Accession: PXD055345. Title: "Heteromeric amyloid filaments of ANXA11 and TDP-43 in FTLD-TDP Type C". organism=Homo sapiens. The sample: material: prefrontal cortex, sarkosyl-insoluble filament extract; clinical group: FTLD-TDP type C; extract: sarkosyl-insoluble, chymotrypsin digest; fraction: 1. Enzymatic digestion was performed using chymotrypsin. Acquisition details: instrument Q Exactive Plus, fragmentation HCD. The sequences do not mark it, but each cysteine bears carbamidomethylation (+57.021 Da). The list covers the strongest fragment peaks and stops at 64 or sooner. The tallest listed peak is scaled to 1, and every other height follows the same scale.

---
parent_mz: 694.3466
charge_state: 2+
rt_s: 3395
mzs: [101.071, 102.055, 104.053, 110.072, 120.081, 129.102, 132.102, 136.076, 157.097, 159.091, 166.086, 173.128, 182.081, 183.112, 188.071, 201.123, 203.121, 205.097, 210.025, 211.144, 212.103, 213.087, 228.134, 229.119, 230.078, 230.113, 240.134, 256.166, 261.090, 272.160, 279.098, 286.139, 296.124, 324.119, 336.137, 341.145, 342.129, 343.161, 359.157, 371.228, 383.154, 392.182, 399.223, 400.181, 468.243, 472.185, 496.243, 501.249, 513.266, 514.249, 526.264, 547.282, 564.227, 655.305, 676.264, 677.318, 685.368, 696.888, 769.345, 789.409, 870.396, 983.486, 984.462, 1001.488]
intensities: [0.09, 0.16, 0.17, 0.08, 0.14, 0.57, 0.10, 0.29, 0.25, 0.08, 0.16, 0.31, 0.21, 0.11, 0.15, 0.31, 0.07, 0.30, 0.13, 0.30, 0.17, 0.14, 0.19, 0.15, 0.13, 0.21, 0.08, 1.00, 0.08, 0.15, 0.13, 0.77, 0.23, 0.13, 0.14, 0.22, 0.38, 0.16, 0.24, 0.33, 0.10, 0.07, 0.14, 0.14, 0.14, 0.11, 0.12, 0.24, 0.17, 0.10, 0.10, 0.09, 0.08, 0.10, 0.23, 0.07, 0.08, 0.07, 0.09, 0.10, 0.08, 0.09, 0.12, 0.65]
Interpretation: GVVMPDANKENTL - 90%
Modified residues: none | Elemental formula: C58H98N16O21S | Calculated monoisotopic mass: 1386.6813 Da | Protein: Methylmalonate-semialdehyde/malonate-semialdehyde dehydrogenase [acylating], mitochondrial (ALDH6A1, Q02252) | Location: 290-302 | Protein's organism: Homo sapiens | Specificity: one end was not made by the enzyme | Order not shown by the fragments: G1-V2, P5-D6, A7-T12
Fragment annotation: Imm-E = 102.055, Imm-M = 104.053, a2 = 129.102, y1 = 132.102, b2 = 157.097, b3 = 256.166, y9^2 = 501.249, internal-PDANK = 526.264, internal-PDANKE = 655.305, y7 = 789.409, y9-18 = 983.486, y9-17 = 984.462, y9 = 1001.488